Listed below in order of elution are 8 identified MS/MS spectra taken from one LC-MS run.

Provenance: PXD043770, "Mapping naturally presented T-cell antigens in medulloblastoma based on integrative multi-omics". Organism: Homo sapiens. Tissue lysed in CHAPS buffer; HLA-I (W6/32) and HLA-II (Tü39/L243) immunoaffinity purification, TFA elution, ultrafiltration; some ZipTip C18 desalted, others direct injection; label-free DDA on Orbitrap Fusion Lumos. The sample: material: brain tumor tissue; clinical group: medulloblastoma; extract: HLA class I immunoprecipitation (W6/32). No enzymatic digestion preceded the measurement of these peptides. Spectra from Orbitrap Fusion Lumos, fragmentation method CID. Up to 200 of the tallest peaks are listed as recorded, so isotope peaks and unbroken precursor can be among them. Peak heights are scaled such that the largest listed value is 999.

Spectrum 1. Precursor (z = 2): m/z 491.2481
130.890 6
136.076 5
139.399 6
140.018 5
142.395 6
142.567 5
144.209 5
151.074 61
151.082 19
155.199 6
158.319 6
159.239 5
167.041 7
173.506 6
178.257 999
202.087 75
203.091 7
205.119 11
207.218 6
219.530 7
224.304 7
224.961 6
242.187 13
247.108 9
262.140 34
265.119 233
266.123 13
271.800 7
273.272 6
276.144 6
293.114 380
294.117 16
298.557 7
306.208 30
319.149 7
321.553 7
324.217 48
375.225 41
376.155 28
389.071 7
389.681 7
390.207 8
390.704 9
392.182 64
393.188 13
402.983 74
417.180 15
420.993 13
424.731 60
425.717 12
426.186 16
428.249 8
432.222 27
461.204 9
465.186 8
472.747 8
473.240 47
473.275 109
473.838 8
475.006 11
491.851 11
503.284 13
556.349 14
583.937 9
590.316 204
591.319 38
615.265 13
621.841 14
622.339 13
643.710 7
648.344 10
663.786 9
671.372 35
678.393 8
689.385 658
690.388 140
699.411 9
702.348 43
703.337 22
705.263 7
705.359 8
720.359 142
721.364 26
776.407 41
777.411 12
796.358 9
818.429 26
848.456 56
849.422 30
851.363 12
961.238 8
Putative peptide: YEVSQLKD (0.99)
Cleavages seen: 7 of 7
Measured neutral mass: 980.482 Da
Peak labels: 689.385 [y_6+] | 293.114 [b_2+] | 265.119 [a_2+] | 590.316 [y_5+] | 720.359 [b_6+] | 690.388 [y_6+ isotope] | 392.182 [b_3+] | 424.731 [b_7++] | 848.456 [b_7+] | 702.348 [b_6-H2O+] | 375.225 [y_3+] | 591.319 [y_5+ isotope] | 671.372 [y_6-H2O+] | 262.140 [y_2+] | 721.364 [b_6+ isotope] | 818.429 [y_7+] | 703.337 [b_6-NH3+] | 294.117 [b_2+ isotope] | 266.123 [a_2+ isotope] | 242.187 [int LK] | 503.284 [y_4+] | 393.188 [b_3+ isotope] | 461.204 [b_4-H2O+] | 428.249 [int VSQL] | 136.076 [Imm-Y]

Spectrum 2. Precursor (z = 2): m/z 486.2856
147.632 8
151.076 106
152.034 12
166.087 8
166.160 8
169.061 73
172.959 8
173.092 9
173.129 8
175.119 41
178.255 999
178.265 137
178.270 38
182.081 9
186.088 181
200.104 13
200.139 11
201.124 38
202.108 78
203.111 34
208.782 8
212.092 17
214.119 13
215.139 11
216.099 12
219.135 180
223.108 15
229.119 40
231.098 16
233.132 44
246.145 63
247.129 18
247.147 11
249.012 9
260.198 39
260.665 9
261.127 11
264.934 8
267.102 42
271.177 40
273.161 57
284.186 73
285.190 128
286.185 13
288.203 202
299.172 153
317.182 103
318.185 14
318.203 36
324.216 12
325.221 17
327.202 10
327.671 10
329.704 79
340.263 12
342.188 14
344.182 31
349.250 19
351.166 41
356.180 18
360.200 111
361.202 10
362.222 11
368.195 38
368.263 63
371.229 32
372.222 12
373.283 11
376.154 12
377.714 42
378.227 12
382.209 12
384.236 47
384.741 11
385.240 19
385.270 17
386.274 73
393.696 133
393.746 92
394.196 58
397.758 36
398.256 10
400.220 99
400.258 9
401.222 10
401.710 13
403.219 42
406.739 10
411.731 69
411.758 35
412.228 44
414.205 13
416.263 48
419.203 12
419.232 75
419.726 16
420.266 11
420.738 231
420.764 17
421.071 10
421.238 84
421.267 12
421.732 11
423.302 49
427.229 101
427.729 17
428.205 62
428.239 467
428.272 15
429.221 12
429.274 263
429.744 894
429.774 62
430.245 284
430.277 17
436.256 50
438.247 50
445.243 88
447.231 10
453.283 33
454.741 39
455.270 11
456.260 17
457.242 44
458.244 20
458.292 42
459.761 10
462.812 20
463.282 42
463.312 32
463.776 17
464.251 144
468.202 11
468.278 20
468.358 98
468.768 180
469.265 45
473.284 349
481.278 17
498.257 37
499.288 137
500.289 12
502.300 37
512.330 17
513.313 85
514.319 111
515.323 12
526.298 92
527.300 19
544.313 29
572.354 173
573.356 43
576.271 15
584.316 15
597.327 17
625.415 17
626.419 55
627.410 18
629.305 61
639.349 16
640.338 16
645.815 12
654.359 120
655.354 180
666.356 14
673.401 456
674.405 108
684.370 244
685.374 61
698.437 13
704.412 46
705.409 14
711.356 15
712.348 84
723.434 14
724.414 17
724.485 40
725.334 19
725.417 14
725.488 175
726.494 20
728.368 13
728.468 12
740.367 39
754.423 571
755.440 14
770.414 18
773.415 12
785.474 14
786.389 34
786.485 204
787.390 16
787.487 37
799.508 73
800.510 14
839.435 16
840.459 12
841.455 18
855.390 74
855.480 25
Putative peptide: GQITVGQRI (0.99)
Cleavages seen: 7 of 8
Measured neutral mass: 970.557 Da
Peak labels: 673.401 [y_6+] | 473.284 [y_4+] | 684.370 [b_7+] | 420.738 [b_8++] | 786.485 [y_7+] | 288.203 [y_2+] | 186.088 [b_2+] | 572.354 [y_5+] | 299.172 [b_3+] | 499.288 [b_5+] | 674.405 [y_6+ isotope] | 400.220 [b_4+] | 393.746 [y_7++] | 421.238 [b_8++ isotope] | 169.061 [b_2-NH3+] | 411.731 [b_8-H2O++] | 685.374 [b_7+ isotope] | 416.263 [y_3+] | 573.356 [y_5+ isotope] | 271.177 [a_3+] | 787.487 [y_7+ isotope] | 371.229 [int ITVG] | 481.278 [b_5-H2O+] | 456.260 [y_4-NH3+] | 342.188 [int GQR] | 666.356 [b_7-H2O+] | 382.209 [b_4-H2O+] | 500.289 [b_5+ isotope] | 372.222 [a_4+] | 455.270 [y_4-H2O+] | 401.222 [b_4+ isotope]
Probable second peptide in the scan: RLNEAAVTV/2 at m/z 486.78, with 219.135 [y_2+] | 318.203 [y_3+] | 384.236 [b_3+] | 584.316 [b_5+] | 655.354 [b_6+] | 754.423 [b_7+]

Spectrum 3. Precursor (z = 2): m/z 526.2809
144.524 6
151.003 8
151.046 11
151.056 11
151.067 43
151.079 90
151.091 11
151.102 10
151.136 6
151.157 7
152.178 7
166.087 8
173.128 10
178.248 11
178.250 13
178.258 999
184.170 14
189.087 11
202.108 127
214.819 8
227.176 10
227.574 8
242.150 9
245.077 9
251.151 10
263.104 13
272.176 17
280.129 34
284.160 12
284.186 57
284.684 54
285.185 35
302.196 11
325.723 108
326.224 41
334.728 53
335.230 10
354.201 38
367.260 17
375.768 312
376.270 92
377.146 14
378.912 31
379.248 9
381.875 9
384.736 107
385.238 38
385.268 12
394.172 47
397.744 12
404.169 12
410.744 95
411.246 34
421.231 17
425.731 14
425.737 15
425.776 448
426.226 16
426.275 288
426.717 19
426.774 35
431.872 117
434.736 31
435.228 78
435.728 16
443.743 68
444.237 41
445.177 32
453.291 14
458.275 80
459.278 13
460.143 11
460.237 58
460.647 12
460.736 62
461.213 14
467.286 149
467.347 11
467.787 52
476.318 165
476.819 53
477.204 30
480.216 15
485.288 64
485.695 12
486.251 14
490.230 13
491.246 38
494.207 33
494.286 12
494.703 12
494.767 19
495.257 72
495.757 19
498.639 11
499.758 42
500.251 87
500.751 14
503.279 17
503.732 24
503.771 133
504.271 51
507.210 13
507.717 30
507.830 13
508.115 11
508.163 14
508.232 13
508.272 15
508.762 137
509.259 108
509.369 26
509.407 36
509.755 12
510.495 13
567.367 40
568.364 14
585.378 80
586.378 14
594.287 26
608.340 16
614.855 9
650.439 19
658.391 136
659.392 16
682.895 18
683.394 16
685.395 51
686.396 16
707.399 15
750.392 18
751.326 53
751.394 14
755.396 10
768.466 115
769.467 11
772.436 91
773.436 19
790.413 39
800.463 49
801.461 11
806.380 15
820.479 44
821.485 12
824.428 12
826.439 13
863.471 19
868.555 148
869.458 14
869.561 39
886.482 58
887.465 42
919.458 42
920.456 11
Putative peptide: STLRSLNNF (0.90)
Cleavages seen: 6 of 8
Measured neutral mass: 1050.547 Da
Peak labels: 658.391 [b_6+] | 772.436 [b_7+] | 458.275 [b_4+] | 435.228 [b_8-NH3++] | 443.743 [b_8++] | 886.482 [b_8+] | 394.172 [y_3+] | 280.129 [y_2+] | 434.736 [b_8-H2O++] | 594.287 [y_5+] | 773.436 [b_7+ isotope] | 863.471 [y_7+] | 750.392 [y_6+] | 435.728 [b_8-NH3++ isotope] | 659.392 [b_6+ isotope] | 377.146 [y_3-NH3+] | 751.394 [y_6+ isotope] | 869.458 [b_8-NH3+] | 490.230 [y_4-NH3+] | 459.278 [b_4+ isotope] | 263.104 [y_2-NH3+] | 284.160 [b_3-H2O+] | 189.087 [b_2+] | 755.396 [b_7-NH3+] | 166.087 [y_1+]

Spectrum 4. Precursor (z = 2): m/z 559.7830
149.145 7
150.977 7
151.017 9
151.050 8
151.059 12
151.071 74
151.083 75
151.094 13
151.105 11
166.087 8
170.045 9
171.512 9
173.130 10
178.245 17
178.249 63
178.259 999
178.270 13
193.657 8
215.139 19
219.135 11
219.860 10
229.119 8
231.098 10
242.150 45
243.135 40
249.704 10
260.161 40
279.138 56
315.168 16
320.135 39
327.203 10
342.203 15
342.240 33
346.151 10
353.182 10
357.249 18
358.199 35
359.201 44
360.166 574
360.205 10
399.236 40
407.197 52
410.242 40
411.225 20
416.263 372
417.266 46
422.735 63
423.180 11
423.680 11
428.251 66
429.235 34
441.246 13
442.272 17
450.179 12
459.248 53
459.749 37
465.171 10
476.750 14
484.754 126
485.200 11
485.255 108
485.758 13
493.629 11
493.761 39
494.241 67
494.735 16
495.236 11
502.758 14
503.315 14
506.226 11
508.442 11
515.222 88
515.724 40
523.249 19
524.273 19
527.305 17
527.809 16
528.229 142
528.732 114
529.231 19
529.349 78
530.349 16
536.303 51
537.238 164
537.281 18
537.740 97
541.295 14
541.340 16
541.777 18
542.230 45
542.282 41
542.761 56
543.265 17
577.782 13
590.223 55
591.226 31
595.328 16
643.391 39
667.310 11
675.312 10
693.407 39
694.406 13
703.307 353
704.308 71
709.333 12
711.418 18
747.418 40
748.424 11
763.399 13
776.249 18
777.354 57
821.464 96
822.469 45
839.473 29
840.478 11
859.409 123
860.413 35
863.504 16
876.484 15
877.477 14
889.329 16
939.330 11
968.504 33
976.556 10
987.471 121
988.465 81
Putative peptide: (pyro)-QYSNNIRQL (0.98)
Cleavages seen: 6 of 8
Measured neutral mass: 1117.551 Da
Peak labels: 416.263 [y_3+] | 703.307 [b_6+] | 859.409 [b_7+] | 987.471 [b_8+] | 988.465 [b_8+ isotope] | 529.349 [y_4+] | 704.308 [b_6+ isotope] | 494.241 [b_8++] | 422.735 [y_7++] | 590.223 [b_5+] | 417.266 [y_3+ isotope] | 242.150 [y_2-H2O+] | 260.161 [y_2+] | 399.236 [y_3-NH3+] | 243.135 [y_2-NH3+] | 643.391 [y_5+] | 860.413 [b_7+ isotope] | 591.226 [b_5+ isotope] | 530.349 [y_4+ isotope] | 675.312 [a_6+]

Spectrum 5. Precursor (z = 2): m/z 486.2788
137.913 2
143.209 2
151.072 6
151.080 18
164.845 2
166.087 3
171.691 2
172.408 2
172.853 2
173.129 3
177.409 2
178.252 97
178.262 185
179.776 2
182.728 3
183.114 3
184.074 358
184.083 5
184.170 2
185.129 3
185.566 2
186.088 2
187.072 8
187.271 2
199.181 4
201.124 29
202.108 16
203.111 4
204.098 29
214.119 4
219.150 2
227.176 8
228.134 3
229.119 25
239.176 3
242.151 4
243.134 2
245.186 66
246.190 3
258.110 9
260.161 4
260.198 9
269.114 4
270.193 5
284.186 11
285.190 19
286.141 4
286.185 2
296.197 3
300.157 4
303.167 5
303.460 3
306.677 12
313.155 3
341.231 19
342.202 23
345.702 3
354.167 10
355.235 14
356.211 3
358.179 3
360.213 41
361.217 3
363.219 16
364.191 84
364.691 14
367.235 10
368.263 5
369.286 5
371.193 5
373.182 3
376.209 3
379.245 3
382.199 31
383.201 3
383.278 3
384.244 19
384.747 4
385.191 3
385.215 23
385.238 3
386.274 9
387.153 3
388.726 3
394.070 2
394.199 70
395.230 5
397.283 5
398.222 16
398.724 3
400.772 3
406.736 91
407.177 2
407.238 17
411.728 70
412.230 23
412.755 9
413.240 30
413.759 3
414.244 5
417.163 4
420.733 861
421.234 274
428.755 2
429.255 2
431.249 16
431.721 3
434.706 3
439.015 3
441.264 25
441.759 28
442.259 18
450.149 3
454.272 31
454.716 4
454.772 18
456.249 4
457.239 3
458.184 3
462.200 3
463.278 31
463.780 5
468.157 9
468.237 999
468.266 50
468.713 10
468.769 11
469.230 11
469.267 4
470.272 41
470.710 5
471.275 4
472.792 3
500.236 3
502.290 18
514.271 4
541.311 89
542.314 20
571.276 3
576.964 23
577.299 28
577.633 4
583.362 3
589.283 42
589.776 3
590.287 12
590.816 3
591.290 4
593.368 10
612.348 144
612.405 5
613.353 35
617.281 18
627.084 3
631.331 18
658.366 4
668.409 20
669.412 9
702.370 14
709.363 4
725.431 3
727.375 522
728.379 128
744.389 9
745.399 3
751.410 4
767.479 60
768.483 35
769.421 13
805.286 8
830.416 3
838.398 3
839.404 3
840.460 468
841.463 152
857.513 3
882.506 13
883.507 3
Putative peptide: RLAEAADLL (0.99)
Cleavages seen: 7 of 8
Measured neutral mass: 970.543 Da
Peak labels: 420.733 [b_8++] | 727.375 [b_7+] | 840.460 [b_8+] | 421.234 [b_8++ isotope] | 841.463 [b_8+ isotope] | 612.348 [b_6+] | 728.379 [b_7+ isotope] | 541.311 [b_5+] | 364.191 [b_7++] | 411.728 [b_8-H2O++] | 245.186 [y_2+] | 470.272 [b_4+] | 360.213 [y_3+] | 613.353 [b_6+ isotope] | 413.240 [y_4-H2O+] | 201.124 [int DL-CO] | 229.119 [int DL] | 412.230 [b_8-H2O++ isotope] | 342.202 [y_3-H2O+] | 542.314 [b_5+ isotope] | 341.231 [b_3+] | 631.331 [y_6+] | 502.290 [y_5+] | 431.249 [y_4+] | 702.370 [y_7+] | 364.691 [b_7++ isotope] | 306.677 [b_6++] | 258.110 [int AAD] | 187.072 [int AD] | 227.176 [y_2-H2O+] | 270.193 [b_2+] | 371.193 [int AADL] | 414.244 [y_4-H2O+ isotope] | 471.275 [b_4+ isotope] | 300.157 [int ADL] | 709.363 [b_7-H2O+] | 185.129 [int LA] | 387.153 [int EAAD] | 246.190 [y_2+ isotope] | 361.217 [y_3+ isotope]

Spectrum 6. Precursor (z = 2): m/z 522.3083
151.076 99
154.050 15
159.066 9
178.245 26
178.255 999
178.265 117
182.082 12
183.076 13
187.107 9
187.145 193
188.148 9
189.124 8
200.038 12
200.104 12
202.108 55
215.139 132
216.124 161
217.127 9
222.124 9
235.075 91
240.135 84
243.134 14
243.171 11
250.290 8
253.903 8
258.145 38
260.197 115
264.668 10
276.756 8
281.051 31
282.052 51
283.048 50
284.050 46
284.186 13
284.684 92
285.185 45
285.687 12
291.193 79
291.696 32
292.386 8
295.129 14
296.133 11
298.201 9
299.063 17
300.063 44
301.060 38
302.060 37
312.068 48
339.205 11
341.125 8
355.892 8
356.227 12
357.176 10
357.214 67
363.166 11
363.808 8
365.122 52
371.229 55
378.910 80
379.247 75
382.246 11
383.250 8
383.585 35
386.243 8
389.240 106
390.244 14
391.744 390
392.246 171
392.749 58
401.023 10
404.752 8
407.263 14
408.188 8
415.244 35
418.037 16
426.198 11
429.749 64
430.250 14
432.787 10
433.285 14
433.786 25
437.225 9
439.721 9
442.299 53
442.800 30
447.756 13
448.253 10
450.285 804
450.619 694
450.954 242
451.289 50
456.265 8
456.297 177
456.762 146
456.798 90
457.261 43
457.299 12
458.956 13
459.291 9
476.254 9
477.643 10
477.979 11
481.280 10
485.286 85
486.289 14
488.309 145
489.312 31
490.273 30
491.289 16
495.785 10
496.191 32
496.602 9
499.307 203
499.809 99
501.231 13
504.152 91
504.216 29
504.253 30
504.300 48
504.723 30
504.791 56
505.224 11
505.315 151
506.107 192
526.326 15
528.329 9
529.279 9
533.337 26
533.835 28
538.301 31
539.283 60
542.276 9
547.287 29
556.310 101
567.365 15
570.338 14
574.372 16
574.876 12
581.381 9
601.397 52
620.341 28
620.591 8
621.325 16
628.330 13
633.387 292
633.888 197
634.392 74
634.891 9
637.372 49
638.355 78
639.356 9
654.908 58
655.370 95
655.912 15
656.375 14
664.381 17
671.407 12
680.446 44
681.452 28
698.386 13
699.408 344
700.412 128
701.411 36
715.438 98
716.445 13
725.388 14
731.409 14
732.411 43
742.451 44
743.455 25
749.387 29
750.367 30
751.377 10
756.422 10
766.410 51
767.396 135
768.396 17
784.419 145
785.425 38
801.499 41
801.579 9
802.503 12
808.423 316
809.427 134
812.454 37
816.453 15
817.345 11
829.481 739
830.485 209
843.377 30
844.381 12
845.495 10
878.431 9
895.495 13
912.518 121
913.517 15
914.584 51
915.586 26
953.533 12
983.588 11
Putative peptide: TLNNLVEKL (0.99)
Cleavages seen: 7 of 8
Measured neutral mass: 1042.602 Da
Peak labels: 829.481 [y_7+] | 830.485 [y_7+ isotope] | 187.145 [a_2+] | 456.762 [b_8++] | 784.419 [b_7+] | 488.309 [y_4+] | 767.396 [b_7-NH3+] | 215.139 [b_2+] | 912.518 [b_8+] | 260.197 [y_2+] | 389.240 [y_3+] | 556.310 [b_5+] | 715.438 [y_6+] | 638.355 [b_6-NH3+] | 357.214 [int VEK] | 539.283 [b_5-NH3+] | 371.229 [y_3-H2O+] | 601.397 [y_5+] | 766.410 [b_7-H2O+] | 637.372 [b_6-H2O+] | 457.261 [b_8++ isotope] | 785.425 [b_7+ isotope] | 812.454 [y_7-NH3+] | 415.244 [y_7++] | 489.312 [y_4+ isotope] | 538.301 [b_5-H2O+] | 768.396 [b_7-NH3+ isotope] | 913.517 [b_8+ isotope] | 390.244 [y_3+ isotope] | 716.445 [y_6+ isotope] | 895.495 [b_8-NH3+] | 447.756 [b_8-H2O++] | 243.171 [y_2-NH3+] | 426.198 [b_4-NH3+] | 339.205 [int VEK-H2O] | 756.422 [a_7+] | 448.253 [b_8-H2O++ isotope] | 188.148 [a_2+ isotope] | 639.356 [b_6-NH3+ isotope]

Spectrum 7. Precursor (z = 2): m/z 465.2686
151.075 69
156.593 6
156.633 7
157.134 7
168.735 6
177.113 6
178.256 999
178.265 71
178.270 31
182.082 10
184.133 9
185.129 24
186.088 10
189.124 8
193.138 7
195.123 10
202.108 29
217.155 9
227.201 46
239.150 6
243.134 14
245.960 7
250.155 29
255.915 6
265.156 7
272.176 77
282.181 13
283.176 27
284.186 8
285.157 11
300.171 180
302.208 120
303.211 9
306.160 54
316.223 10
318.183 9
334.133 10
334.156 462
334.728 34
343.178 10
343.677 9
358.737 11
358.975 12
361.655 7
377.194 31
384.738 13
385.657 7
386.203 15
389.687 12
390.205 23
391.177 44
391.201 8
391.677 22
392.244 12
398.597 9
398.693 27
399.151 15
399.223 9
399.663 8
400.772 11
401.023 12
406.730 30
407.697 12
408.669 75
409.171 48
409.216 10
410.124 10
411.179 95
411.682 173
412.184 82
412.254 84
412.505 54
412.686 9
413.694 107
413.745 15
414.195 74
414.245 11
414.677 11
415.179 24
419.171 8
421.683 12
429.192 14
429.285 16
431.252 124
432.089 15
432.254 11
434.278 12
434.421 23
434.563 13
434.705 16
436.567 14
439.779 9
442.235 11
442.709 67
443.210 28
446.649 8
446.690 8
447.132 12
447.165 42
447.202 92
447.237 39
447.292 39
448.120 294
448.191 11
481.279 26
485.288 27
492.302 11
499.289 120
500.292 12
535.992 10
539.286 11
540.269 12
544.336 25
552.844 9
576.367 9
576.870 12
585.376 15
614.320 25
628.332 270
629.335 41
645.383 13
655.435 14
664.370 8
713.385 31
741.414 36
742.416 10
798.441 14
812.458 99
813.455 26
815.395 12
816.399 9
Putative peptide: GQVTLELAV (0.99)
Cleavages seen: 7 of 8
Measured neutral mass: 928.523 Da
Peak labels: 628.332 [b_6+] | 431.252 [y_4+] | 302.208 [y_3+] | 499.289 [b_5+] | 812.458 [b_8+] | 629.335 [b_6+ isotope] | 741.414 [b_7+] | 481.279 [b_5-H2O+] | 813.455 [b_8+ isotope] | 544.336 [y_5+] | 386.203 [b_4+] | 645.383 [y_6+] | 500.292 [b_5+ isotope] | 432.254 [y_4+ isotope] | 285.157 [b_3+] | 186.088 [b_2+] | 742.416 [b_7+ isotope] | 303.211 [y_3+ isotope] | 189.124 [y_2+]

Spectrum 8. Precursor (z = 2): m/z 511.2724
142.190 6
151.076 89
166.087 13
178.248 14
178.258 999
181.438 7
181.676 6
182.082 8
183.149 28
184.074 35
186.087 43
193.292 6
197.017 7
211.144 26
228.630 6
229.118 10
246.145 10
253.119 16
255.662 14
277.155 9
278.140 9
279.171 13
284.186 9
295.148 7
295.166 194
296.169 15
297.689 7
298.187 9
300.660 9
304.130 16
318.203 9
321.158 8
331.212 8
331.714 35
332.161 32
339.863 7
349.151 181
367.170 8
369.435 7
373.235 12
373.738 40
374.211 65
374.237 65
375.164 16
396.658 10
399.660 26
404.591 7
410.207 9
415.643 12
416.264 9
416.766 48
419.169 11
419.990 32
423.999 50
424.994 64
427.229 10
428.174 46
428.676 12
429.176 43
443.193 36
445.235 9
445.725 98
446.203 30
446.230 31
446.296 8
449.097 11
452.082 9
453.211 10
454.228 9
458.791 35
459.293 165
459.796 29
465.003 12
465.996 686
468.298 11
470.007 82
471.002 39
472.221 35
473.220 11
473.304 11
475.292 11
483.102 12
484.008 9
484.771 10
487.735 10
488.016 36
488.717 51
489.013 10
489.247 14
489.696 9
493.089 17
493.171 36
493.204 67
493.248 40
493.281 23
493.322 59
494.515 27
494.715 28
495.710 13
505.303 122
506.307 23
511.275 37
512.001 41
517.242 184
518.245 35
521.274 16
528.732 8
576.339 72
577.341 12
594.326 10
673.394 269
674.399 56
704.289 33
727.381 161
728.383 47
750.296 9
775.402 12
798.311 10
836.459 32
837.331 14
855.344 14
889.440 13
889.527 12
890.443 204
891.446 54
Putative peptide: GQYPAPLYL (0.99)
Cleavages seen: 6 of 8
Measured neutral mass: 1020.530 Da
Peak labels: 673.394 [y_6+] | 890.443 [b_8+] | 295.166 [y_2+] | 517.242 [b_5+] | 349.151 [b_3+] | 727.381 [b_7+] | 505.303 [y_4+] | 576.339 [y_5+] | 374.211 [int PLY] | 674.399 [y_6+ isotope] | 891.446 [b_8+ isotope] | 728.383 [b_7+ isotope] | 186.087 [b_2+] | 511.275 [p++] | 518.245 [b_5+ isotope] | 836.459 [y_7+] | 332.161 [int YPA] | 446.203 [b_4+] | 506.307 [y_4+ isotope] | 296.169 [y_2+ isotope] | 489.247 [a_5+] | 577.341 [y_5+ isotope] | 277.155 [y_2-H2O+] | 321.158 [a_3+]